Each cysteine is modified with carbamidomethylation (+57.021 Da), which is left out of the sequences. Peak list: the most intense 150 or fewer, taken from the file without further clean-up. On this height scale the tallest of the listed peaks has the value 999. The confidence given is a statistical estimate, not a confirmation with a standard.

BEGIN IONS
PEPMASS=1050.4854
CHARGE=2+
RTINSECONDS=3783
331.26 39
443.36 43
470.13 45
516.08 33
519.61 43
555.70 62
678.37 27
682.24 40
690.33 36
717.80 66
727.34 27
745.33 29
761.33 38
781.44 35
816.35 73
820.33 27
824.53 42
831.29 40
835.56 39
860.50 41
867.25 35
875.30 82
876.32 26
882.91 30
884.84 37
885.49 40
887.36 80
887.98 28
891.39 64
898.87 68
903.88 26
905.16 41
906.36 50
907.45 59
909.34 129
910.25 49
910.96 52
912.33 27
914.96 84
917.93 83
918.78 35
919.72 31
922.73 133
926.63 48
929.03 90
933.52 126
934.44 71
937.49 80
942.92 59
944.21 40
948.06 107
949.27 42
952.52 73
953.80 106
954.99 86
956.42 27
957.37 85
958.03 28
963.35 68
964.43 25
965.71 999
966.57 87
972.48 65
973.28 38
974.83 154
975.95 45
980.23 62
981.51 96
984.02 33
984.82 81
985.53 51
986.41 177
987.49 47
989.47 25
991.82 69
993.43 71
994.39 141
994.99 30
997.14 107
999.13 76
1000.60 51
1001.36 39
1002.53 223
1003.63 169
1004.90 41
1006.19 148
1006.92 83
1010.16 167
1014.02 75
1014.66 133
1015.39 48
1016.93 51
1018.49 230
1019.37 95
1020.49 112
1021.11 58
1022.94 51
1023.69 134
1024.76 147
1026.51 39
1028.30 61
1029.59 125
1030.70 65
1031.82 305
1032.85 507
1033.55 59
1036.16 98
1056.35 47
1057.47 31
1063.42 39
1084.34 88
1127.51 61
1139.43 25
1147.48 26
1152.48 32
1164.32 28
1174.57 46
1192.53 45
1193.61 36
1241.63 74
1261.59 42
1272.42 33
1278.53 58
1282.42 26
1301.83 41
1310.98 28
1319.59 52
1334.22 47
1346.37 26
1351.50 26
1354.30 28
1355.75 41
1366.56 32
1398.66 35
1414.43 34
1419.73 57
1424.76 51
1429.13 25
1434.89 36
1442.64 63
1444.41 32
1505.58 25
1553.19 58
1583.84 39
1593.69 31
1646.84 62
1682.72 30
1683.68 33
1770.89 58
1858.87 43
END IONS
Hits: {"VAPADGFSDLAM(ox)QVM(diox)TSPSK": "strong"}
Monoisotopic mass: 2098.9551 Da; Share of listed intensity explained: 18%; Backbone bonds with an ion: 12 of 19; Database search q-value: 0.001; From protein: Golgi apparatus protein 1 (GLG1, Q92896); Location: 1125-1144; Order not shown by the fragments: V1-A2, P3-D5, G6-F7, M15-T16, P18-K20
Annotated peaks: y3 (331.26); y6 (682.24); y7 (781.44); y8 (909.34); y9 (1056.35); y10 (1127.51); y12 (1355.75); y13 (1442.64); y15 (1646.84); y18^2+ (965.71); b8 (745.33); b9 (860.50); b13 (1319.59); b16 (1682.72); y8-18 (891.39); b8-18 (727.34); b11-18 (1026.51); y8 iso1 (910.25); y9 iso1 (1057.47); b16 iso1 (1683.68)

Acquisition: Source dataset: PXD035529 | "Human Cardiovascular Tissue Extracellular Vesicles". Experimental condition: organism: Homo sapiens; material: aortic valve tissue extracellular vesicles. Digestion: trypsin. Instrument and fragmentation method: Orbitrap Fusion Lumos, CID. Low-resolution MS/MS; allow 0.5 m/z on fragment masses.